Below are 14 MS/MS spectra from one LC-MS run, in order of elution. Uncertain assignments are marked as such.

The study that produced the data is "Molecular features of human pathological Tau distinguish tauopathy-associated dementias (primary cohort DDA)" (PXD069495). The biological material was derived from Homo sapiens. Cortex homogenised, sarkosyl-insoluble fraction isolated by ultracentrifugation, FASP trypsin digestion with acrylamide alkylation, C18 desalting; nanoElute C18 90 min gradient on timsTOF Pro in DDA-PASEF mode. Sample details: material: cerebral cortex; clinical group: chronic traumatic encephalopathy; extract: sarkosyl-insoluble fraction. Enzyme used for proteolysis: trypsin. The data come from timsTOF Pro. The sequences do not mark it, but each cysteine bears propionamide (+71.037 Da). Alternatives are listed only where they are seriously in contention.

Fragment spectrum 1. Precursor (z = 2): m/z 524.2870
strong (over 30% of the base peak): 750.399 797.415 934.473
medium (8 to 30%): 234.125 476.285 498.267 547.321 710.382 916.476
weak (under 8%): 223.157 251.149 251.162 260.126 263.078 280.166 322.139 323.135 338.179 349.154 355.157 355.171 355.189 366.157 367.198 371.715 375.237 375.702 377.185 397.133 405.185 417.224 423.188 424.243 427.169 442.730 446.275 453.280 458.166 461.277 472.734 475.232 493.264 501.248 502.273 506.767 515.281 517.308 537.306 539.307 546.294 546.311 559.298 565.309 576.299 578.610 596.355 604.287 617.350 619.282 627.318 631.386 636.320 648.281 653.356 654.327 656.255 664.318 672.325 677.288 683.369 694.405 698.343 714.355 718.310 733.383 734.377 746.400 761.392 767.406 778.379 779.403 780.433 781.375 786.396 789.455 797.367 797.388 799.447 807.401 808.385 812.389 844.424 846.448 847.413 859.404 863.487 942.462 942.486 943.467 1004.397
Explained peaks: a2 (223.157), b2 (251.149), int. ATS (260.126), int. SYA (322.139), b3 (338.179), y3 (375.237), int. SYAT (423.188), y4 (476.285), b4 (501.248), parent-H2O^2+ (515.281), y5 (547.321), y6 (710.382), y7-H2O (779.403), y7 (797.415), y8-H2O (916.476), y8 (934.473)
Possible peptides:
* LHSYATSIR - 95%

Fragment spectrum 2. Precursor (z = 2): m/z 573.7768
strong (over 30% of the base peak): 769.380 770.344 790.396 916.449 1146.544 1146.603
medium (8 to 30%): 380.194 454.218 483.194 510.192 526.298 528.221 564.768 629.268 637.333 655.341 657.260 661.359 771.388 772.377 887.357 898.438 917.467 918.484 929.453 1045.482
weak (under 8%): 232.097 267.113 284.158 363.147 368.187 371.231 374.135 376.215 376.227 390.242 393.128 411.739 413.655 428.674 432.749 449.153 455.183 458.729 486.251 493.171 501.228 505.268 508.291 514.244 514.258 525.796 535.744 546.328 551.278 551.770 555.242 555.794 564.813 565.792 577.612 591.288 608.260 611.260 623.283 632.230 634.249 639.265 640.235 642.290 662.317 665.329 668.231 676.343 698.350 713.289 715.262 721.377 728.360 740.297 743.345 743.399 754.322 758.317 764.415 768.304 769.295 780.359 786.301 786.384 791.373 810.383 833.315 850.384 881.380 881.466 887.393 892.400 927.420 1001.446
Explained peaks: nothing assigned
Possible peptides: none found

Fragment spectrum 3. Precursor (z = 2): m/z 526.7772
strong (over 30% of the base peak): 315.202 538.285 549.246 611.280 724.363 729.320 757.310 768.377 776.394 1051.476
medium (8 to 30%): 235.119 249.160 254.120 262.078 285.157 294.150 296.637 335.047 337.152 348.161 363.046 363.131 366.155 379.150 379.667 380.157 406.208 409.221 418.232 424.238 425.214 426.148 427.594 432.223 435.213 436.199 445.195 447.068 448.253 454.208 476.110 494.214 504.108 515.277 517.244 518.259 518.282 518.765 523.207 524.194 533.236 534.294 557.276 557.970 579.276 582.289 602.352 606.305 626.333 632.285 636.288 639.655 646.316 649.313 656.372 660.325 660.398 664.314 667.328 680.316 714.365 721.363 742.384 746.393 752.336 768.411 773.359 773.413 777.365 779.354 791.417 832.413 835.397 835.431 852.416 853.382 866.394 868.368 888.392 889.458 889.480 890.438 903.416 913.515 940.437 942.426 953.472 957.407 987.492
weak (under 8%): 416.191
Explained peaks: a2 (249.160), y3 (315.202), parent-NH3^2+ (518.259), y6 (602.352), y7 (776.394), b7 (835.397), y8 (889.480)
Possible peptides:
* YICSTVPAK - 80%
* none of these - 20%

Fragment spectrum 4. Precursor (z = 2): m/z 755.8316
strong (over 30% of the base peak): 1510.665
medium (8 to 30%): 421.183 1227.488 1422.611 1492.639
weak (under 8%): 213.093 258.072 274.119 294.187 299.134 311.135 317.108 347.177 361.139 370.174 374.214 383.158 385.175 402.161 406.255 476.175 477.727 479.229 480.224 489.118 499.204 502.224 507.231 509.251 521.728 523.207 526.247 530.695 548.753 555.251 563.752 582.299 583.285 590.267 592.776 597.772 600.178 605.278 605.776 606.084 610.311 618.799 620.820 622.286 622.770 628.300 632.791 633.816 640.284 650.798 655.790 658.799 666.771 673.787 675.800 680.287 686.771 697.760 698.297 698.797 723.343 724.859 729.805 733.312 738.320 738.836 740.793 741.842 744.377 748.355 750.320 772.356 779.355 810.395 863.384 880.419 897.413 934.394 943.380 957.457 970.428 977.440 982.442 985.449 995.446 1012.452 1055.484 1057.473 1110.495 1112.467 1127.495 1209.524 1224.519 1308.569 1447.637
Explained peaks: nothing assigned
Possible peptides: none found

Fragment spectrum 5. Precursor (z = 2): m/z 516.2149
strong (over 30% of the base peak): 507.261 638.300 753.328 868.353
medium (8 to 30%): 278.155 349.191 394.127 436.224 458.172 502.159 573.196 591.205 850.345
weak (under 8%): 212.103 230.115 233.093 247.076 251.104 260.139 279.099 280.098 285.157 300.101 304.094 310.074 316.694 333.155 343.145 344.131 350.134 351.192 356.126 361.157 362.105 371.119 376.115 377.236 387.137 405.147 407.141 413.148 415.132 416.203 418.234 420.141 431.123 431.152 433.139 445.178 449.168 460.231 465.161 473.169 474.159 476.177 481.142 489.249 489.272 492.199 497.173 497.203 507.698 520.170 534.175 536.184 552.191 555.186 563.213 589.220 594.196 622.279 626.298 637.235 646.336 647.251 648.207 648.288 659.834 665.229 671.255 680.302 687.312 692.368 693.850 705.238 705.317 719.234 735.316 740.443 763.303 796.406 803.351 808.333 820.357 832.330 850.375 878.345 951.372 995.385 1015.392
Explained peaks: int. ASA-H2O (212.103), int. ASA (230.115), int. DM (247.076), a2 (251.104), y2 (278.155), b2 (279.099), y3 (349.191), int. MASA (361.157), int. DDM (362.105), b3-H2O (376.115), b3 (394.127), int. DMAS (405.147), int. DDMA (433.139), y4 (436.224), y5-H2O (489.249), y5 (507.261), parent-NH3^2+ (507.698), y6 (638.300), b6-H2O (665.229), y7-H2O (735.316), y7 (753.328), y8-H2O (850.345), y8 (868.353)
Possible peptides:
* YDDMASAMK - 98%

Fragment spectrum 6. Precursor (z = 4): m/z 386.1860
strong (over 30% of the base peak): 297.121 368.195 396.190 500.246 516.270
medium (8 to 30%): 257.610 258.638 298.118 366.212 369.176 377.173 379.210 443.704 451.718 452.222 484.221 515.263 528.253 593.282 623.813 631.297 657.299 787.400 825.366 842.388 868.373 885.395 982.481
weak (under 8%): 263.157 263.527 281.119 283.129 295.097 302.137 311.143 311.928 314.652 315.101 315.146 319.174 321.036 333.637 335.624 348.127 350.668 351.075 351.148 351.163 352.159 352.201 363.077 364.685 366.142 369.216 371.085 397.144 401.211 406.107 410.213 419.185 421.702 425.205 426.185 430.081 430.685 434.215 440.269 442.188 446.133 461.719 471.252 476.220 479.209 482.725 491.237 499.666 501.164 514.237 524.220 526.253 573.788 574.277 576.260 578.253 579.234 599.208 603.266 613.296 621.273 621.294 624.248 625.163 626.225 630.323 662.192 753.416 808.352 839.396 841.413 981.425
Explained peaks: nothing assigned
Possible peptides: no confident match

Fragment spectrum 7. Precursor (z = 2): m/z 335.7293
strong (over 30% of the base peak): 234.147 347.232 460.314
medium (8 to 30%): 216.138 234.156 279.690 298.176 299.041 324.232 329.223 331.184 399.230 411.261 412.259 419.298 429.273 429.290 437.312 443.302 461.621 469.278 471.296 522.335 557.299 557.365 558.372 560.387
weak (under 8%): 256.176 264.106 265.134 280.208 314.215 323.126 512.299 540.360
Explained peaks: nothing assigned
Possible peptides: not identified

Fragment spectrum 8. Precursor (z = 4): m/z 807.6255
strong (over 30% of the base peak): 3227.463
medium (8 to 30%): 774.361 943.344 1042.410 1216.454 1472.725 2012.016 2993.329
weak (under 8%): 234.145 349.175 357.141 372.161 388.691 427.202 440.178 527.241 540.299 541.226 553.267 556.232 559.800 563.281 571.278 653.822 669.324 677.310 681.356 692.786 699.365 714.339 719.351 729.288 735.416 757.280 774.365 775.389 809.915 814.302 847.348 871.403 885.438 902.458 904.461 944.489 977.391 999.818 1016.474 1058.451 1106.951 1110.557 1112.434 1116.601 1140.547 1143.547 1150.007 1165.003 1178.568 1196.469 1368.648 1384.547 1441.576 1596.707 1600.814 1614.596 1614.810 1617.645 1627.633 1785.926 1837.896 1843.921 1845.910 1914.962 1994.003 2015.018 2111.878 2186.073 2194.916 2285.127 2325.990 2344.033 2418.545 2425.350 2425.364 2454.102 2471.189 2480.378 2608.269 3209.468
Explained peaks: nothing assigned
Possible peptides: no reliable match

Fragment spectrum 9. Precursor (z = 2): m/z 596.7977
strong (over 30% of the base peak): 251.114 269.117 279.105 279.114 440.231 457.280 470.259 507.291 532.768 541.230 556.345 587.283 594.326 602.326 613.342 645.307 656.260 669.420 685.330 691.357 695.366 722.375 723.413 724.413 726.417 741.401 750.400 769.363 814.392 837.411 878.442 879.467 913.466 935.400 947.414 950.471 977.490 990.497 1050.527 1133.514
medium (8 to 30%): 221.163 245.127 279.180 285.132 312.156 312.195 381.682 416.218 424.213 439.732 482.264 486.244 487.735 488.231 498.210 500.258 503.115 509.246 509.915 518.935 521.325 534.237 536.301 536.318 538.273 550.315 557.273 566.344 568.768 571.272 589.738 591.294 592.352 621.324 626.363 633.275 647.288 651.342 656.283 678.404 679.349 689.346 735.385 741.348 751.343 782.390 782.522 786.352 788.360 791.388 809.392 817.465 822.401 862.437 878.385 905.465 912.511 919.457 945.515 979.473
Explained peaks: nothing assigned
Possible peptides: unidentified

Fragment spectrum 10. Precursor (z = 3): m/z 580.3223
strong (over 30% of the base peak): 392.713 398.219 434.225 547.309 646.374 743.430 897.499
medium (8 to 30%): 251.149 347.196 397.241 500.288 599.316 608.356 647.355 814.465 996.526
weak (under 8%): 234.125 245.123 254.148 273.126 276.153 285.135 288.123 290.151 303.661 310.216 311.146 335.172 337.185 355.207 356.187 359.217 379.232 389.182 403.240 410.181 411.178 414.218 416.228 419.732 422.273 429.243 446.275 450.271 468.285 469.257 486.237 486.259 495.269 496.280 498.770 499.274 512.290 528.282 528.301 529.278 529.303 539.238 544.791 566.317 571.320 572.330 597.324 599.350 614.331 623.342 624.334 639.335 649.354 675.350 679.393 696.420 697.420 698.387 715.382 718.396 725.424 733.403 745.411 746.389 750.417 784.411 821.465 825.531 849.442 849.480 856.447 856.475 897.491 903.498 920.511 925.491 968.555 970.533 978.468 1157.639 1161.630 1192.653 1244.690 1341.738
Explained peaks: nothing assigned
Possible peptides: no reliable match

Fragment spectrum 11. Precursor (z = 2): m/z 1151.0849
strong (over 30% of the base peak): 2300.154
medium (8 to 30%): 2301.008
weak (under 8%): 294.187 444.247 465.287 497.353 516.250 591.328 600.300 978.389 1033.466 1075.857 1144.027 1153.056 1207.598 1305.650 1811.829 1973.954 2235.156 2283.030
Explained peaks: nothing assigned
Possible peptides: unassigned

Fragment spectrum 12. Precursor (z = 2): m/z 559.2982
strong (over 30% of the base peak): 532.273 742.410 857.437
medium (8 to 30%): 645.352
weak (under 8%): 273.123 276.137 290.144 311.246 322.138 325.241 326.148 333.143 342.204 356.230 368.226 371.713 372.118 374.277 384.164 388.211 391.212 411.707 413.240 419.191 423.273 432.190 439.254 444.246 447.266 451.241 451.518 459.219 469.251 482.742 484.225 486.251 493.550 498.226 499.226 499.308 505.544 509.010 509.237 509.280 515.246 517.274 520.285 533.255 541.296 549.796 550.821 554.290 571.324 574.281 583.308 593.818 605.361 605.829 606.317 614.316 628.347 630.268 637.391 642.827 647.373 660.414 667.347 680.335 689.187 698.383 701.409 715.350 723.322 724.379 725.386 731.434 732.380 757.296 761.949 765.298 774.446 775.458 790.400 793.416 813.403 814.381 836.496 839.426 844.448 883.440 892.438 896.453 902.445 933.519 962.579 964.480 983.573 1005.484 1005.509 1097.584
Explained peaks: nothing assigned
Possible peptides: no peptide assigned

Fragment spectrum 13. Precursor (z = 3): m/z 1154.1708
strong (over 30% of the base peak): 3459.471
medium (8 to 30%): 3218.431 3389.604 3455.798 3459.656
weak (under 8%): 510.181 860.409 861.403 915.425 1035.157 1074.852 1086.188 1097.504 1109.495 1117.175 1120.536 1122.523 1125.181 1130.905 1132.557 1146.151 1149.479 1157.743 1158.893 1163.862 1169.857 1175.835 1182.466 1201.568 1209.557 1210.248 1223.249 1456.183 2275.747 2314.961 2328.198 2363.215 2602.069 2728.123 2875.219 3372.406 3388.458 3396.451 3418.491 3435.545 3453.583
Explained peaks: nothing assigned
Possible peptides: no reliable match

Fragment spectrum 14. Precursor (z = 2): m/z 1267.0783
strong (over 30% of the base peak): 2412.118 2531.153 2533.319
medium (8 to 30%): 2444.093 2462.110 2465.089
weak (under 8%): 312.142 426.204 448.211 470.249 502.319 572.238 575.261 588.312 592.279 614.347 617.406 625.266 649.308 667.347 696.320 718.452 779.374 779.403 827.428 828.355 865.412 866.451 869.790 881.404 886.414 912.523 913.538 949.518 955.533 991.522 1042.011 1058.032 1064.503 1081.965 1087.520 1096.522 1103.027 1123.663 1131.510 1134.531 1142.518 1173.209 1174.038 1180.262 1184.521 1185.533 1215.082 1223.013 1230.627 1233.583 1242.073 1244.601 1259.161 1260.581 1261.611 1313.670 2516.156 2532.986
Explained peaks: nothing assigned
Possible peptides: not identified